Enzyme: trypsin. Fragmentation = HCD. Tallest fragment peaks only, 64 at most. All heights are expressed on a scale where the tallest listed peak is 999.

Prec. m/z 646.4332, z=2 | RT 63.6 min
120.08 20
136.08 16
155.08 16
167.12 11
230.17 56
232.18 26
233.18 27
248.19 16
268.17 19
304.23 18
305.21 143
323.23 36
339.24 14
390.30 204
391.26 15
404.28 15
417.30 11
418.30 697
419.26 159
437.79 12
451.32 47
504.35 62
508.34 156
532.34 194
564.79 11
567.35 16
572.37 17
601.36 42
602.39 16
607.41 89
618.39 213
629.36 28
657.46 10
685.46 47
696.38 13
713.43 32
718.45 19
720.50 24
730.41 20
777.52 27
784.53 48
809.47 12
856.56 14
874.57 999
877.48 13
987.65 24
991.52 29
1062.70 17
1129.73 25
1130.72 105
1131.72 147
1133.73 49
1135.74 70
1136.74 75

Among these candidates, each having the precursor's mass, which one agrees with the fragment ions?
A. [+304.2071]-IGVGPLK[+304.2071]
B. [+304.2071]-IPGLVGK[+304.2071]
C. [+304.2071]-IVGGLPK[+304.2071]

Answer: B ([+304.2071]-IPGLVGK[+304.2071]). The counts of b and y ions that match are 4 for A, 11 for B and 4 for C.

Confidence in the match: 99%
What each peak is:
874.57: y6+
418.30: b1+
390.30: a1+
508.34: y2+
305.21: whole tag
607.41: y3+
784.53: b5+
451.32: y1+
685.46: b4+
777.52: y5+
720.50: y4+
268.17: internal PGL
572.37: b3+
155.08: internal PG
437.79: y6++
657.46: a4+